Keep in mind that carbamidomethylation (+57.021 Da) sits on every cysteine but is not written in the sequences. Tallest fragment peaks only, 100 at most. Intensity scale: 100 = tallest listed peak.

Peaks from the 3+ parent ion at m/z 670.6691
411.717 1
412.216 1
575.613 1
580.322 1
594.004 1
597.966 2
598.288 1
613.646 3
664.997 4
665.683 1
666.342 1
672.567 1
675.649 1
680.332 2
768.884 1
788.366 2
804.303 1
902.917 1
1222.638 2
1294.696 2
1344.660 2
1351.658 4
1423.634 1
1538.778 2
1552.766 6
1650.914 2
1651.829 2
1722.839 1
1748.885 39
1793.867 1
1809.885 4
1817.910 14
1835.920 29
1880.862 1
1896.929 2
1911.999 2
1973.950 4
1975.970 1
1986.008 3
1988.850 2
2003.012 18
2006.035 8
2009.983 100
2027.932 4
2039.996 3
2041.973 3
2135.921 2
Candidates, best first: unknown

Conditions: Sample source (organism): Mus musculus. The proteins were cleaved with trypsin. Measured on timsTOF Pro 2. Fragment peaks have been charge-reduced to 1+ wherever their charge could be determined.